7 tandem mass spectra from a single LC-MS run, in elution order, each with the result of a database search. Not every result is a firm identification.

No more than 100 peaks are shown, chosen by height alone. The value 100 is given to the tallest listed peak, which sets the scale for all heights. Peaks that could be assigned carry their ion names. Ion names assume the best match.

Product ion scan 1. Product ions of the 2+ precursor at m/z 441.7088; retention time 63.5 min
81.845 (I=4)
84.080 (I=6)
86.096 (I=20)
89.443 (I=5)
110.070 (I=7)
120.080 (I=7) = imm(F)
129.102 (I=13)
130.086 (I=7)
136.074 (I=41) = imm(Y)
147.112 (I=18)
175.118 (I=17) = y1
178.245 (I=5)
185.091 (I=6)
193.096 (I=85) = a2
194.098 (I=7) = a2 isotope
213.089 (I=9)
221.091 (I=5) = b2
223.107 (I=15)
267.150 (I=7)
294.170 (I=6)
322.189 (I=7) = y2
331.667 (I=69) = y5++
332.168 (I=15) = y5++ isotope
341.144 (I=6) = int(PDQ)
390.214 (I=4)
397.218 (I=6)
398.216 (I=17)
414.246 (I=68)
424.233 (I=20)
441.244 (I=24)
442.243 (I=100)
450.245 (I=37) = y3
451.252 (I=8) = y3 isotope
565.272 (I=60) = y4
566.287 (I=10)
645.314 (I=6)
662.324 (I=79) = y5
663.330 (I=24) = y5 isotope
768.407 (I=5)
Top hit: GYPDQFR (confident, 99%)

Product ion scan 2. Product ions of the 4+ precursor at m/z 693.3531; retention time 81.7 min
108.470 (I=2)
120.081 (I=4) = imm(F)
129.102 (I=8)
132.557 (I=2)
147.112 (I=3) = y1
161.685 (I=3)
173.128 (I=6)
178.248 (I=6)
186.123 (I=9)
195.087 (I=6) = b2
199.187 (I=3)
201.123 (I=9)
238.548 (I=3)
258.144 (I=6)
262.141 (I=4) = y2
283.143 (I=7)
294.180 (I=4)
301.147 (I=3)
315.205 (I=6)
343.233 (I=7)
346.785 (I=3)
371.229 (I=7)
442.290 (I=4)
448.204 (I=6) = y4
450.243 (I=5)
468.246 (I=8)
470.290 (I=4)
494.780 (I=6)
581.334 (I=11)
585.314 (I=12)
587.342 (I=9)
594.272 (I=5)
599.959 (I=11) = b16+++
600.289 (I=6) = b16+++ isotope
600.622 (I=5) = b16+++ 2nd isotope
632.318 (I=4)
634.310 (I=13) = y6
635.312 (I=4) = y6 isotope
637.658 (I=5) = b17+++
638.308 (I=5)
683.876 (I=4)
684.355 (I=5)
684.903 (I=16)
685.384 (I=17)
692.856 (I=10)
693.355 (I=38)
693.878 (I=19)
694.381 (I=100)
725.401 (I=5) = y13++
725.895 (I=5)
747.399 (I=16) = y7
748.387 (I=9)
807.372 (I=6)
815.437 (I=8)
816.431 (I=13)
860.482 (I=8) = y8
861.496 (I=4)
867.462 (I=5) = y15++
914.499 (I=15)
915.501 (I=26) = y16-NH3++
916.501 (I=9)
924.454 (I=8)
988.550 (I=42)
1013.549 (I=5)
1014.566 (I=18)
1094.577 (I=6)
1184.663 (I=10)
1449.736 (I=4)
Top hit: GHTNNVDSVIFHPHQNLIISVGEDK (fairly confident, 90%)

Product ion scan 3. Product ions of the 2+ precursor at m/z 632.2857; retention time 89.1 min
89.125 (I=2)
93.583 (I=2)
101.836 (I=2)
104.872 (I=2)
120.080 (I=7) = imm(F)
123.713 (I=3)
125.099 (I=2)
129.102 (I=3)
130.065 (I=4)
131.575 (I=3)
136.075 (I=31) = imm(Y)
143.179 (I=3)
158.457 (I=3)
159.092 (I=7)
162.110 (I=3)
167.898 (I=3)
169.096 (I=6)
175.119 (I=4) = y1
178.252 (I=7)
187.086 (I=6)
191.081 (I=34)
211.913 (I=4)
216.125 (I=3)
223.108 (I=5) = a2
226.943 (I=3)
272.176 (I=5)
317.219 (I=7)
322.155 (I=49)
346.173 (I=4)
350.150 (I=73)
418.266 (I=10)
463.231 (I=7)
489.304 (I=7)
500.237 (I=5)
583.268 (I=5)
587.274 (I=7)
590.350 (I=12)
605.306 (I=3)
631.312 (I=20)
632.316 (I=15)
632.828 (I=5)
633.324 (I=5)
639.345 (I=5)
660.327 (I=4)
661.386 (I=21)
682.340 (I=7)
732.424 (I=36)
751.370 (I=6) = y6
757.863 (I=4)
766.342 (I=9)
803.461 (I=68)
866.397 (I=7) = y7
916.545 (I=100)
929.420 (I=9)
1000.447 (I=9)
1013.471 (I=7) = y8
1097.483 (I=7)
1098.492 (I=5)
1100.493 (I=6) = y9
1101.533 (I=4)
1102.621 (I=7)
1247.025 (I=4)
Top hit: YSFDDINSFR (fairly confident, 90%)

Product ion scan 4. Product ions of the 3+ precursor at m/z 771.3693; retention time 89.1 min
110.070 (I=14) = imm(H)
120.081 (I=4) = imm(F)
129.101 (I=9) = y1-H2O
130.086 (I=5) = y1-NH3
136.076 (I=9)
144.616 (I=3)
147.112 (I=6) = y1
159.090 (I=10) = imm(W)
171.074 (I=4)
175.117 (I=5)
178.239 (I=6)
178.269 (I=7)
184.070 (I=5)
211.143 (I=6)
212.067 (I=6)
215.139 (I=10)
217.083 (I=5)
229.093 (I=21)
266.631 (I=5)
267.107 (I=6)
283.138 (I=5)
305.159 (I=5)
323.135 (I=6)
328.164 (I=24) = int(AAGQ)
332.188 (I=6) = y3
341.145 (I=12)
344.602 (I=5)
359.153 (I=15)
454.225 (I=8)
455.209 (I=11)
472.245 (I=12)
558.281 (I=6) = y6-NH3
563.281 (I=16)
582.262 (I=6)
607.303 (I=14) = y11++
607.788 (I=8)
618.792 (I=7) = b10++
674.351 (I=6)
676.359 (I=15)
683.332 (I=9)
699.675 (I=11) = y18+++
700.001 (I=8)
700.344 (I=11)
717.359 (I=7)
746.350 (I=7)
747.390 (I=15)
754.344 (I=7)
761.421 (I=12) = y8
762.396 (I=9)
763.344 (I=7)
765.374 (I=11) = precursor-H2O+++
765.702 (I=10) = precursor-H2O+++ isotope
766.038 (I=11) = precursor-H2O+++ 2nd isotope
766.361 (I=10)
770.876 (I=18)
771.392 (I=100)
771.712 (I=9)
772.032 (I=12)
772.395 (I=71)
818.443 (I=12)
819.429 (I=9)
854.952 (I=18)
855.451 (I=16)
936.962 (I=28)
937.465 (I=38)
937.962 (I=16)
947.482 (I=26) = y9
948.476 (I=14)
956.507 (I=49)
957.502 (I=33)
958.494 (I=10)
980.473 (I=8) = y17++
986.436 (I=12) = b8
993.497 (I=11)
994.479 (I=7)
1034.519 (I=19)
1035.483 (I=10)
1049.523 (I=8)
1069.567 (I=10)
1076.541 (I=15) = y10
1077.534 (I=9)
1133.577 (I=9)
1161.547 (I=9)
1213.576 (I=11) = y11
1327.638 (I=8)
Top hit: NTHDEEFLIHEWSVTAAGQK (fairly confident, 90%)

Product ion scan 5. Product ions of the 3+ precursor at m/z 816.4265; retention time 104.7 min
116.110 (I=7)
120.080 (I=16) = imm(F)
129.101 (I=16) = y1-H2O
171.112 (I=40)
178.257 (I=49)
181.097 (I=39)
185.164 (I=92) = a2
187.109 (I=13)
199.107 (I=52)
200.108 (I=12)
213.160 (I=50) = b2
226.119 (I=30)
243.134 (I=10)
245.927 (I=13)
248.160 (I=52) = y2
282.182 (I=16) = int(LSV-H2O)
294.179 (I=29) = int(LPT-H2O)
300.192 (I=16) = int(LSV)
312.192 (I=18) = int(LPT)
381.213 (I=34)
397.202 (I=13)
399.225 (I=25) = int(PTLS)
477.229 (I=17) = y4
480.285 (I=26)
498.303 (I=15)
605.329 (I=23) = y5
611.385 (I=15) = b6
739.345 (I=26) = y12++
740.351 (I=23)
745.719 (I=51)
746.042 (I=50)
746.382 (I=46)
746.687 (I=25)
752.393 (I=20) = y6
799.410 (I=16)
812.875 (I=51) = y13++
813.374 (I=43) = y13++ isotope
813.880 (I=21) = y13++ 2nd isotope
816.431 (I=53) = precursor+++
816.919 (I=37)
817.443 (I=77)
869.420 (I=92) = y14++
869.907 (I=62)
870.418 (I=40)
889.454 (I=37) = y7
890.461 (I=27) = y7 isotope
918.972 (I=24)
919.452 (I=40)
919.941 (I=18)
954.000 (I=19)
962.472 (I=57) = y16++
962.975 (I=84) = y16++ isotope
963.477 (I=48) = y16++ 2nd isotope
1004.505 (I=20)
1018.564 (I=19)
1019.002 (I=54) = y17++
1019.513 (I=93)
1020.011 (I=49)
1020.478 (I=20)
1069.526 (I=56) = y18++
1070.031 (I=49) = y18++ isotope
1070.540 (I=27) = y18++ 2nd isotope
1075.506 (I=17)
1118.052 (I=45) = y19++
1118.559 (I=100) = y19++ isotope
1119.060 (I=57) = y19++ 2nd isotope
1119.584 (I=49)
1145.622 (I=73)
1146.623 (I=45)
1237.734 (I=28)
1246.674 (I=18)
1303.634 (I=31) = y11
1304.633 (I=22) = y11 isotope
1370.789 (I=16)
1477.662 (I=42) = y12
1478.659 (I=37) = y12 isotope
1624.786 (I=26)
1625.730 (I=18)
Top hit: VLPTLSVLFC[+71.0371]GEIDHFKNDTK (fairly confident, 90%)

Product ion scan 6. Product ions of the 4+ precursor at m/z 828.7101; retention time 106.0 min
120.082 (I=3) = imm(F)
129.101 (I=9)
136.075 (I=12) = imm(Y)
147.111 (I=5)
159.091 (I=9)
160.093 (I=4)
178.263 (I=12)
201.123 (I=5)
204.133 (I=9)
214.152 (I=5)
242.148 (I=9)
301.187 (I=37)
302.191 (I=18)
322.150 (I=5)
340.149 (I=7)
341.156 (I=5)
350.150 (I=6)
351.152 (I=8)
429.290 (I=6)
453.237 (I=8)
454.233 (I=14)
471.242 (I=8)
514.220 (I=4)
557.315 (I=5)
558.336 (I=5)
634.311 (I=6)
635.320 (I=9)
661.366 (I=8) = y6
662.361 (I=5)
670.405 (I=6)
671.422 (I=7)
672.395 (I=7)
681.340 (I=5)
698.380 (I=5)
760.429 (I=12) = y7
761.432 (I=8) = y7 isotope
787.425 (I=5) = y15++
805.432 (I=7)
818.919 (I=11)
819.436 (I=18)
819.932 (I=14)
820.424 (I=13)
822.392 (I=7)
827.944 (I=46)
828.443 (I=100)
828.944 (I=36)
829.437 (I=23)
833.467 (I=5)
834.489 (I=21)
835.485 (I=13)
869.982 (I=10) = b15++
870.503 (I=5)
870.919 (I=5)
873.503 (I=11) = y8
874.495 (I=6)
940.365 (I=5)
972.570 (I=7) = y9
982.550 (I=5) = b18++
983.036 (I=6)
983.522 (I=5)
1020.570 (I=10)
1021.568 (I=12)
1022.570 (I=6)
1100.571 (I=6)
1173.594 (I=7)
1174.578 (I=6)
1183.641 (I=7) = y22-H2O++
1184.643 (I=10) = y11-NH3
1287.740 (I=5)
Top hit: ILKPYLSLHEMTIQAPAGFTQVLVNATLSR (tentative, 60%); alternatively other (tentative, 40%)

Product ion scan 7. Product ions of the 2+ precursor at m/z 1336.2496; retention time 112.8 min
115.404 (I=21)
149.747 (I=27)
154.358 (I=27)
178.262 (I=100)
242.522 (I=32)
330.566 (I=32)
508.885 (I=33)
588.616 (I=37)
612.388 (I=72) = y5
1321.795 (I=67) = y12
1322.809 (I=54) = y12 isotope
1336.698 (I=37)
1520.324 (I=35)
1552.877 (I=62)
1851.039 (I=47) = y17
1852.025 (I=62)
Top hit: SLSSVTFVAEVTEPSLSLLVPILNR (tentative, 60%); alternatively other (tentative, 40%)

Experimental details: Recorded for this sample: organism: Saccharomyces cerevisiae. Proteolysis was carried out with trypsin. Fragmentation by HCD.